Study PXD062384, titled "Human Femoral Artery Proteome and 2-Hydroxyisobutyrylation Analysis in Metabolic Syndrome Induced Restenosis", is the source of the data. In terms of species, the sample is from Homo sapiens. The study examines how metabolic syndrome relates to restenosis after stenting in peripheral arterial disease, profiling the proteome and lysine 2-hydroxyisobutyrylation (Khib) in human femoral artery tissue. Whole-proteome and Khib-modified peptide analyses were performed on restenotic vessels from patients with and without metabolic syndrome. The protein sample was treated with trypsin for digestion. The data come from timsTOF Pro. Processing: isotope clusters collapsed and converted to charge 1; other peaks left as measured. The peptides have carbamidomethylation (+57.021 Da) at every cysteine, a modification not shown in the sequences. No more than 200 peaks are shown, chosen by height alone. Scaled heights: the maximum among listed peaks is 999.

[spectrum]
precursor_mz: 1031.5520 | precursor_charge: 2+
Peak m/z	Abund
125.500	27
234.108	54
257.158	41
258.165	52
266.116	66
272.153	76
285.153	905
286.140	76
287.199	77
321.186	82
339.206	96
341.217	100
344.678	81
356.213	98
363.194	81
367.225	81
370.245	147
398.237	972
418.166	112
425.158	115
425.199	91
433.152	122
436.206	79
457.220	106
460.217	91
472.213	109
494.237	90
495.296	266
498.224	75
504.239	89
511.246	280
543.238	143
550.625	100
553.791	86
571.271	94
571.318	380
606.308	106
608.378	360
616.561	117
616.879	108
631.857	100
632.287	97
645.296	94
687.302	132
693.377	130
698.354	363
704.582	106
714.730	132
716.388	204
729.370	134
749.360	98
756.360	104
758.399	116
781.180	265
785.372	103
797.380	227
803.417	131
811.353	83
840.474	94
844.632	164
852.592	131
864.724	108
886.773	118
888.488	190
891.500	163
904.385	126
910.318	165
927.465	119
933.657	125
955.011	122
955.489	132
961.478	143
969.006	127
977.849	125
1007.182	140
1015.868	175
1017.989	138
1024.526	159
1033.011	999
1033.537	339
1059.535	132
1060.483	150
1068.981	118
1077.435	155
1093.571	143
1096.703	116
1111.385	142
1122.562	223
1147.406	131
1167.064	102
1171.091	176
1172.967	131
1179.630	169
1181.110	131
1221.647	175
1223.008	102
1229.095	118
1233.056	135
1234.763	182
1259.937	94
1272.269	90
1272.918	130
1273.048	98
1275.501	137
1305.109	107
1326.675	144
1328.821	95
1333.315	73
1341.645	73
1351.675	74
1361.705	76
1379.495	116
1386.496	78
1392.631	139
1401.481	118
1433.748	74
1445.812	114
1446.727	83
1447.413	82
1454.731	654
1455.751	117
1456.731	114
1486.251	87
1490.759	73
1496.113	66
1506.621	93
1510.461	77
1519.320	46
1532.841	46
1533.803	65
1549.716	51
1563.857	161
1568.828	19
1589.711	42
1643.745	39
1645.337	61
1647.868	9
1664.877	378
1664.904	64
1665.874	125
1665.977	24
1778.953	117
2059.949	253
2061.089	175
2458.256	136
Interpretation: GVQIPLPEGINFVHEVVTN
Certainty: possible
Observed mass: 2061.089 Da
Fragment assignments: 234.108 y2 | 257.158 a3 | 285.153 b3 | 339.206 internal QIP | 341.217 internal VQI | 370.245 a4 | 398.237 b4 | 495.296 b5 | 606.308 y11-NH3++ | 608.378 b6 | 698.354 y6 | 891.500 b9 | 927.465 y8-NH3 | 1454.731 y13 | 1647.868 y15-NH3 | 1664.877 y15 | 1665.874 y15 M+1